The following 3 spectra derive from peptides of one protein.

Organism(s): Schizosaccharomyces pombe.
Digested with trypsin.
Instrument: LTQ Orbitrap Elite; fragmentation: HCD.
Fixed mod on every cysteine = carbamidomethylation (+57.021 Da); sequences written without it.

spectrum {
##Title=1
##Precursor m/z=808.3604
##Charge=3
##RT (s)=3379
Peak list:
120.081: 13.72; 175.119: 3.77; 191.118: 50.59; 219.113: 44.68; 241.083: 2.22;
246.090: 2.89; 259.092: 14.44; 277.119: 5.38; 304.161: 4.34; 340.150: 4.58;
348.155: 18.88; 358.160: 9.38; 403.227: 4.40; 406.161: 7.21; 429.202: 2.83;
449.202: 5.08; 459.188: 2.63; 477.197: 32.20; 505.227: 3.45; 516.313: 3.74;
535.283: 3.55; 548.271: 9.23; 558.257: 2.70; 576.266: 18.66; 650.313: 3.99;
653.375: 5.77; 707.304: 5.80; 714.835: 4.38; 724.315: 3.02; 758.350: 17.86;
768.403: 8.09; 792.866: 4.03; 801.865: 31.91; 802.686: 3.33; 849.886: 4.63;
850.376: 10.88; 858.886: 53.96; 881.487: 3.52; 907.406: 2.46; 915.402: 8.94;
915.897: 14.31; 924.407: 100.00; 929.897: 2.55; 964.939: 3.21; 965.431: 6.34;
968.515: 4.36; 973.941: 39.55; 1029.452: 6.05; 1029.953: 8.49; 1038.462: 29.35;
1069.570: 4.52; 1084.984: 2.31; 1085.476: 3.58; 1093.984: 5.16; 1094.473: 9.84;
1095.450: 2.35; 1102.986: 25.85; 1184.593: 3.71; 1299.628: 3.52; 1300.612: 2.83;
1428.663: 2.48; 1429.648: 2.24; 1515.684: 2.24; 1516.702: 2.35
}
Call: AFEEVMNSSEDDTSIDHLVER [confident, 99%]
Peak assignments:
120.08 → immonium F
175.12 → y1
191.12 → a2
219.11 → b2
241.08 → int EE-H2O
246.09 → int MN
259.09 → int EE
277.12 → int FE
304.16 → y2
340.15 → int EEV-H2O
348.16 → b3
358.16 → int EEV
403.23 → y3
406.16 → int FEE
449.20 → a4
459.19 → b4-H2O
477.20 → b4
505.23 → int FEEV
516.31 → y4
535.28 → y9²⁺
548.27 → a5
558.26 → b5-H2O
576.27 → b5
650.31 → y11²⁺
653.38 → y5
707.30 → b6
714.84 → y12²⁺
758.35 → y13²⁺
768.40 → y6
792.87 → y14-H2O²⁺
801.87 → y14²⁺
802.69 → parent-NH3³⁺
849.89 → y15-H2O²⁺
850.38 → y15-NH3²⁺
858.89 → y15²⁺
881.49 → y7
915.40 → y16-H2O²⁺
915.90 → y16-NH3²⁺
924.41 → y16²⁺
964.94 → y17-H2O²⁺
965.43 → y17-NH3²⁺
968.52 → y8
973.94 → y17²⁺
1029.45 → y18-H2O²⁺
1029.95 → y18-NH3²⁺
1038.46 → y18²⁺
1069.57 → y9
1093.98 → y19-H2O²⁺
1094.47 → y19-NH3²⁺
1102.99 → y19²⁺
1184.59 → y10
1299.63 → y11
1428.66 → y12
1515.68 → y13

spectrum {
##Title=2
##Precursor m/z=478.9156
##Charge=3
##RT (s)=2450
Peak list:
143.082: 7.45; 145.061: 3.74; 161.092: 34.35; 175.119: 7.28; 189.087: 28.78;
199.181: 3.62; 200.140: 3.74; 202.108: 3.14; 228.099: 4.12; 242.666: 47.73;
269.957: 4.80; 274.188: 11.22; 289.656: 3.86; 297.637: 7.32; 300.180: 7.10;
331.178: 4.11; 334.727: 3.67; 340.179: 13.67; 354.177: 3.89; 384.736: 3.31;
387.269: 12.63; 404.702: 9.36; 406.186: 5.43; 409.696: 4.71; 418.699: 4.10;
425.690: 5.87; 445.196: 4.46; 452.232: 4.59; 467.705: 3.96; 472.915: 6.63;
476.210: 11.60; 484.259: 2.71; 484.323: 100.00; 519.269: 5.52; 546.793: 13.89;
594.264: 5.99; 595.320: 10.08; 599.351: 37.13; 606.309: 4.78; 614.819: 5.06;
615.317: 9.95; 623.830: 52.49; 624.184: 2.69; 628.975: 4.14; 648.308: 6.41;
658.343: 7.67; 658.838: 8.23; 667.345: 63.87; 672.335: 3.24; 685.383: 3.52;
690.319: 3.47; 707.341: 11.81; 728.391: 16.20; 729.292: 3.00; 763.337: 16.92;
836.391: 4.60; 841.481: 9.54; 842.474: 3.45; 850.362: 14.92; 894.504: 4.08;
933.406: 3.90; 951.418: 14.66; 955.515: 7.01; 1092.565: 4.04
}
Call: TSGPHNLEDPIVR [confident, 99%]
Peak assignments:
145.06 → int SG
161.09 → a2
175.12 → y1
189.09 → b2
228.10 → b3-H2O
242.67 → y4²⁺
274.19 → y2
297.64 → b6²⁺
300.18 → y5²⁺
354.18 → b7²⁺
387.27 → y3
406.19 → int GPHN
409.70 → b8-H2O²⁺
418.70 → b8²⁺
467.71 → b9-NH3²⁺
472.92 → parent-H2O³⁺
476.21 → b9²⁺
484.32 → y4
546.79 → y9²⁺
594.26 → b6
595.32 → y10²⁺
599.35 → y5
614.82 → y11-H2O²⁺
615.32 → y11-NH3²⁺
623.83 → y11²⁺
658.34 → y12-H2O²⁺
658.84 → y12-NH3²⁺
667.35 → y12²⁺
690.32 → b7-NH3
707.34 → b7
728.39 → y6
836.39 → b8
841.48 → y7
933.41 → b9-H2O
951.42 → b9
955.52 → y8

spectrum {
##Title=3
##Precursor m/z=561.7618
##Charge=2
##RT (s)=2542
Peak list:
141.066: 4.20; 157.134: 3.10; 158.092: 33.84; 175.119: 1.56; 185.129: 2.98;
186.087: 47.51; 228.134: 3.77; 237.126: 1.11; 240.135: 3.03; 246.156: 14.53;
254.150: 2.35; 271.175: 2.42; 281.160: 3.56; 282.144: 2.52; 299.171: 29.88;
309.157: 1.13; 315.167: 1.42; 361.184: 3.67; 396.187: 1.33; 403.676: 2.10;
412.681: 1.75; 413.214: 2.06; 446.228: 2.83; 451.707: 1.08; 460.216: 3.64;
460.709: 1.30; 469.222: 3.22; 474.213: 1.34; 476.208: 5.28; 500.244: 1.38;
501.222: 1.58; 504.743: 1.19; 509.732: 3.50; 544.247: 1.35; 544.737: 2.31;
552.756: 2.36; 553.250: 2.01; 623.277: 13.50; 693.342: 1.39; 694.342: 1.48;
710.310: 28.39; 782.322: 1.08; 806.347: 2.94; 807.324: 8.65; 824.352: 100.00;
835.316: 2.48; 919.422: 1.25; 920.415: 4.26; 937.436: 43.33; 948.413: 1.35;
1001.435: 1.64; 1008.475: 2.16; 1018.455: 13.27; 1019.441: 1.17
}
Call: NAINSFDDAR [confident, 99%]
Peak assignments:
157.13 → int AI-CO
158.09 → a2
175.12 → y1
185.13 → int AI
186.09 → b2
228.13 → int IN
246.16 → y2
271.18 → a3
281.16 → b3-H2O
282.14 → b3-NH3
299.17 → b3
315.17 → int INS
361.18 → y3
396.19 → b4-NH3
403.68 → y7-H2O²⁺
412.68 → y7²⁺
413.21 → b4
460.22 → y8-H2O²⁺
460.71 → y8-NH3²⁺
469.22 → y8²⁺
476.21 → y4
500.24 → b5
504.74 → y9²⁺
552.76 → parent-H2O²⁺
553.25 → parent-NH3²⁺
623.28 → y5
710.31 → y6
806.35 → y7-H2O
807.32 → y7-NH3
824.35 → y7
919.42 → y8-H2O
920.42 → y8-NH3
937.44 → y8
948.41 → b9
1008.48 → y9

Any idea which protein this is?
Serine/threonine-protein phosphatase 2B catalytic subunit (ppb1, Q12705).

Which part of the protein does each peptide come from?
TSGPHNLEDPIVR (2-14), NAINSFDDAR (494-503), AFEEVMNSSEDDTSIDHLVER (526-546).

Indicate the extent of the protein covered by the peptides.
Sequence coverage: 44/554 residues, 8%.